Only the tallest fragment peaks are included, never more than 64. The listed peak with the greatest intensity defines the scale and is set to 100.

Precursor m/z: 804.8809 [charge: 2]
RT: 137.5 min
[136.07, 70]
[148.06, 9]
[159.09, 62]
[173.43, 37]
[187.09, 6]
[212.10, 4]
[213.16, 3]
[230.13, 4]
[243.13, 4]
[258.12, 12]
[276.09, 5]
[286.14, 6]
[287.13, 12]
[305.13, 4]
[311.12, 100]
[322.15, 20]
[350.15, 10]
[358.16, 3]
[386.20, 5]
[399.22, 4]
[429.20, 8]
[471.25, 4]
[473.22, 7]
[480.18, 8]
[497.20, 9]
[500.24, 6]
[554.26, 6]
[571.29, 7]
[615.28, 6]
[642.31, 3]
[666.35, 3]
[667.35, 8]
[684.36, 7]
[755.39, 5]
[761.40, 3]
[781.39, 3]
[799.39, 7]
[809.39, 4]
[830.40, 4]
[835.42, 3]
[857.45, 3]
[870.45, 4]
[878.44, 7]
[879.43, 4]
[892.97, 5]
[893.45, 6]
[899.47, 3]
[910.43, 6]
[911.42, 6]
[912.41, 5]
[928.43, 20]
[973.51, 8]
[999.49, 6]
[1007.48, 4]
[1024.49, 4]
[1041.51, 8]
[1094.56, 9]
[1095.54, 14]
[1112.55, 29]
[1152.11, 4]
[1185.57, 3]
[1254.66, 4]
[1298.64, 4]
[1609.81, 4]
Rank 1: TGQVNALDEIAWYE, high
Mods: none | Calculated mass: 1607.7468 Da | Share of listed intensity explained: 70% | Cleavages seen: 11 of 13 | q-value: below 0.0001 | Protein: PTS system, glucose-like IIB component (CLOSTASPAR_03144, C0D1K6) | Residues: 605-618
Ions assigned: 311.12: y2, 136.07: immonium Y, 159.09: immonium W, 1112.55: b11, 928.43: b9, 322.15: int. WY-CO, 1095.54: b11-NH3, 287.13: b3, 258.12: int. AW, 350.15: int. WY, 1094.56: b11-H2O, 497.20: y3, 148.06: y1, 667.35: b7-NH3, 429.20: int. ALDE, 1041.51: b10, 571.29: b6, 684.36: b7, 799.39: b8, 554.26: b6-NH3, 500.24: b5, 386.20: b4, 243.13: int. EI, 1024.49: b10-NH3, 230.13: int. AW-CO, 1298.64: b12, 358.16: int. LDE, 666.35: b7-H2O

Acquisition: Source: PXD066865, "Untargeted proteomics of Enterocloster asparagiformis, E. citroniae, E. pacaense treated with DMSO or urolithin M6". Experimental condition: material: cell lysate; treatment: vehicle (DMSO); time: 4 h. Enzyme used for proteolysis: trypsin. What were the spectra measured on? Orbitrap Fusion.